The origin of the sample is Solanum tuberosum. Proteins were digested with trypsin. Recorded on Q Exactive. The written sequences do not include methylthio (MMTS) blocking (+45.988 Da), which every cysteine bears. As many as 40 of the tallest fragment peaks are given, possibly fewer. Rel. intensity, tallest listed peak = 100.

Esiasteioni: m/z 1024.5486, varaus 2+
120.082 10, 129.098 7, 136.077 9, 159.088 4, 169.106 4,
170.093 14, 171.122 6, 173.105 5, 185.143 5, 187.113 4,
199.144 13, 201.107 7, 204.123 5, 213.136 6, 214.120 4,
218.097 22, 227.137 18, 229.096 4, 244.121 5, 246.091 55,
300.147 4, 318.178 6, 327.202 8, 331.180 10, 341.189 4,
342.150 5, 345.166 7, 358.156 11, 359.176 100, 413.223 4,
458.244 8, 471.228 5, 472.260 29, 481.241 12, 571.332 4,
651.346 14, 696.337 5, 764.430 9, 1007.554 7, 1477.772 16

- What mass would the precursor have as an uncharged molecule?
  Using (m/z − 1.00728) × 2, the mass is 2047.083 Da.

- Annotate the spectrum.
  318.178  y3 +NGK
481.241  y4 +Y
651.346  y6 +GI
764.430  y7 +I
1007.554  y10 +GSV
1477.772  y14
246.091  b2 +NM
359.176  b3 +I
472.260  b4 +I
571.332  b5 +V
342.150  b3-NH3
218.097  a2
331.180  a3
471.228  internal PEMI
136.077  immonium Y

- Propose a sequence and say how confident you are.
  NMIIVPEMIGSVIGIYNGK
Confidence in the match: secure, 99%
Alternatives: -

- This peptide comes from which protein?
  40S ribosomal protein S15-like (Q2XTB6), residues 89 to 107; it is shared, with other genes numbering 4.

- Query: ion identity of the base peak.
  The signal at m/z 359.176 is annotated b3: the first 3 residues (NMI), charge 1+.

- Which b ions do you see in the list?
  b2, b3, b4 and b5.